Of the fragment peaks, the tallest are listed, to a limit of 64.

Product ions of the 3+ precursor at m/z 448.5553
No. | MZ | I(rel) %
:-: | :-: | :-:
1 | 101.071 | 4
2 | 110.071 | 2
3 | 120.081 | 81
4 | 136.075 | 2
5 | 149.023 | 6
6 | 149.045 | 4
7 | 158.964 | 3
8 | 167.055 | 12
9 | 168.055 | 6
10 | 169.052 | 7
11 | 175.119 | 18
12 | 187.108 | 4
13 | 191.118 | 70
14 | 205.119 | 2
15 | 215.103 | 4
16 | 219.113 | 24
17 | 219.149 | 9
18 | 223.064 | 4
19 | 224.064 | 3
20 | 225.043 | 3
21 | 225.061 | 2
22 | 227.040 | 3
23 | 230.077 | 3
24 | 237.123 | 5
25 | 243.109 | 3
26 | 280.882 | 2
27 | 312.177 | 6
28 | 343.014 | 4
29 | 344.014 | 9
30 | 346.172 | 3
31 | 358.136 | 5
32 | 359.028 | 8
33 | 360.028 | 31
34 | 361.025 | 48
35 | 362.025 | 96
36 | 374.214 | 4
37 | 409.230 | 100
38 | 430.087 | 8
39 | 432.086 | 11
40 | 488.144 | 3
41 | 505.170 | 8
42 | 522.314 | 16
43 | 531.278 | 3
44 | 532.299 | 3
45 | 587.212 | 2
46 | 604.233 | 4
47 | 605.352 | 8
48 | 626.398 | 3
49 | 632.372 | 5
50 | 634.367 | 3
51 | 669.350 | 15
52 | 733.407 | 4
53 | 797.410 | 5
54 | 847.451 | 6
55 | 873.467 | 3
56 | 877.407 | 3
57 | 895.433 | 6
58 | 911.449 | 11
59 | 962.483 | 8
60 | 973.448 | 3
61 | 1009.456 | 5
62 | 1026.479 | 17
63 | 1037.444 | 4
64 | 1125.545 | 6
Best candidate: AFVDNQM(+15.99)IPHR
P(correct): 0.99
Modifications: oxidation on M7; Cleavages seen: 9 of 10; Precursor neutral mass: 1342.644 Da; Order not fixed by the main ion series: A1-F2
Fragment annotation:
imm(Q)	101.071
imm(H)	110.071
imm(F)	120.081
y1	175.119
internal VD-CO	187.108
a2	191.118
y3^2	205.119
internal VD	215.103
b2	219.113
internal DN	230.077
internal NQ	243.109
y2	312.177
internal DNQ	358.136
y3	409.230
internal DNQM(+15.99)	505.170
y4	522.314
y5-CH4SO	605.352
y5	669.350
y6-CH4SO	733.407
y6	797.410
y7-CH4SO	847.451
y7	911.449
y8-CH4SO	962.483
y8-NH3	1009.456
y8	1026.479
y9	1125.545

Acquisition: The sample comes from Nitrososphaera viennensis EN76. Sample details: strain: EN76; material: membrane fraction; medium: freshwater medium with ammonium chloride and pyruvate; setting: continuous bioreactor culture; extract: n-dodecyl-beta-D-maltoside solubilised membrane proteins, gel bands. Enzyme used for proteolysis: trypsin. The instrument in this experiment was Q Exactive HF. Multiply charged fragments may be listed at their singly charged m/z, since the data were charge-deconvoluted.